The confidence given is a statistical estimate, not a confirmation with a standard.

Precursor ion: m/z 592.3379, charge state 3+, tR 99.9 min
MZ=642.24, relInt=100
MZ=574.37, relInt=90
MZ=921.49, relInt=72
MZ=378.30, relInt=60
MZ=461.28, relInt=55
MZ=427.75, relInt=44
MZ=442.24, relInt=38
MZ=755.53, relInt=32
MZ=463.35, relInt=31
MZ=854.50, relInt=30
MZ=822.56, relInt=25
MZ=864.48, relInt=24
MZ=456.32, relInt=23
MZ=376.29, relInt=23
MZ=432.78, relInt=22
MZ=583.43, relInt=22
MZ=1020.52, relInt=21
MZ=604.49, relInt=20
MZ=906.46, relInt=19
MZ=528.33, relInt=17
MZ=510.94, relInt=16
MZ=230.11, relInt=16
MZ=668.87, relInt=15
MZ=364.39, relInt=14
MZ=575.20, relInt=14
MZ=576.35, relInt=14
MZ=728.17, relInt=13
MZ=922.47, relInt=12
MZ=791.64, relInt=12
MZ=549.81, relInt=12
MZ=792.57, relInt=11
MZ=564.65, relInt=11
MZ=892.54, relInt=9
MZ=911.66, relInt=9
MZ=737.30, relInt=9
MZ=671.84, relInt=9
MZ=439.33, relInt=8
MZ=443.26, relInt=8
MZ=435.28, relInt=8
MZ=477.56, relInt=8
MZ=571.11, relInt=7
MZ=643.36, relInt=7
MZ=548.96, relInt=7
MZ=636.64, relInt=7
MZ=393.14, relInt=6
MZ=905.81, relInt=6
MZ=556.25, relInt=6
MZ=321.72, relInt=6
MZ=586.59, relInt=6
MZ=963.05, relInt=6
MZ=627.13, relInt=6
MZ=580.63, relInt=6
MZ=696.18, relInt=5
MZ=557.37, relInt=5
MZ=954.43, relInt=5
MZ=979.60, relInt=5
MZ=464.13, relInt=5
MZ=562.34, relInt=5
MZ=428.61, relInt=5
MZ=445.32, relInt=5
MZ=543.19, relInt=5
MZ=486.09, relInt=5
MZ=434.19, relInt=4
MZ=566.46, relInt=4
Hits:
- [TMT6plex]-VAQNLVGPDNVHVAL (almost certain)
PTMs: a TMT 6/10/11-plex tag on the N-terminus; Calculated mass: 1773.9940 Da; Matched intensity: 54%; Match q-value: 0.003; Protein match: Structural maintenance of chromosomes protein 2 (SMC2, O95347); Taxon: Homo sapiens; Peptide ends: one end was not made by the enzyme; Order not fixed by the main ion series: V1-Q3, P8-D9, N10-V11, V13-A14
Ion assignments:
m/z 378.30: b5 2+
m/z 427.75: b6 2+
m/z 432.78: y8 2+
m/z 439.33: y4
m/z 456.32: b7 2+
m/z 461.28: y9 2+
m/z 510.94: y10 2+
m/z 528.33: b3
m/z 562.34: b9 2+
m/z 642.24: b4
m/z 643.36: b4 isotope
m/z 668.87: b11 2+
m/z 737.30: b12 2+
m/z 755.53: b5
m/z 822.56: b14 2+
m/z 854.50: b6
m/z 864.48: y8
m/z 911.66: b7
m/z 921.49: y9
m/z 922.47: y9 isotope
m/z 1020.52: y10

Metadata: This sample is of Homo sapiens origin. Recorded for this sample: fraction: 2. Enzyme used for proteolysis: trypsin. Instrument: Orbitrap Fusion Lumos (fragmentation by CID). Fragments were measured at unit resolution, so match them within 0.5 m/z.